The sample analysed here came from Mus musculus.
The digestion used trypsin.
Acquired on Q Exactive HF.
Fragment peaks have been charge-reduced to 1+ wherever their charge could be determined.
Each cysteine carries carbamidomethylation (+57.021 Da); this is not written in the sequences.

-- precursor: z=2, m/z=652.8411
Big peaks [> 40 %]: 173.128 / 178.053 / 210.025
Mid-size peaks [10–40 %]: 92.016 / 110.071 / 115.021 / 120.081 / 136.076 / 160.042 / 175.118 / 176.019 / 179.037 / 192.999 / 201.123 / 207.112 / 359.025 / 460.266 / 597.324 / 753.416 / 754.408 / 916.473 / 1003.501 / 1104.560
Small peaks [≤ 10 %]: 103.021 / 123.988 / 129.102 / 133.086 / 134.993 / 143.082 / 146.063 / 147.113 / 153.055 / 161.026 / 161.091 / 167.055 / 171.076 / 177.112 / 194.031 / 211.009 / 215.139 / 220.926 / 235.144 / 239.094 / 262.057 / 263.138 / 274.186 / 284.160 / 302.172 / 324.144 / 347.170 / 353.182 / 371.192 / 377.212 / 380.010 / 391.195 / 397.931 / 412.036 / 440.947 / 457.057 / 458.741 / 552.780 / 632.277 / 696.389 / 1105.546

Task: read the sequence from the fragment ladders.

Precursor neutral mass is 1303.668 Da (m/z 652.8411, charge state 2+).

y series, read from the C-terminus, beginning at water plus a proton (19.018):
y1 175.118: +156.100 = R
y2 274.186: +99.068 = V
y3 460.266: +186.080 = W
y4 597.324: +137.058 = H
y5 696.389: +99.065 = V
y6 753.416: +57.027 = G
y7 916.473: +163.057 = Y
y8 1003.501: +87.028 = S
y9 1104.560: +101.059 = T
The whole peptide (MH+) lies 200.11 above the last y ion, matching perhaps L/I + S, or T + V (order unknown)

Here is the b series, read from the N-terminus and starting from a proton (1.007):
b2 201.123: +200.116 = perhaps L/I + S, or T + V (order unknown)
b3 302.172: +101.049 = T

That gives [200.116 Da]TSYGVHWVR; these steps do not settle the rest.

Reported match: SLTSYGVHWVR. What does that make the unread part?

SL weighs 200.116, for the gap of 200.116.
Whole peptide: calculated 1303.667 Da, measured 1303.668.

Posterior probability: 99%
What each peak is:
* 175.118 = y1+ +R
* 274.186 = y2+ +V
* 460.266 = y3+ +W
* 597.324 = y4+ +H
* 696.389 = y5+ +V
* 753.416 = y6+ +G
* 377.212 = y6++
* 916.473 = y7+ +Y
* 458.741 = y7++
* 1003.501 = y8+ +S
* 1104.560 = y9+ +T
* 552.780 = y9++
* 201.123 = b2+ +SL
* 302.172 = b3+ +T
* 284.160 = b3-H2O+
* 371.192 = b4-H2O+
* 173.128 = a2+
* 215.139 = LT internal
* 324.144 = HW internal
* 110.071 = immonium H
* 136.076 = immonium Y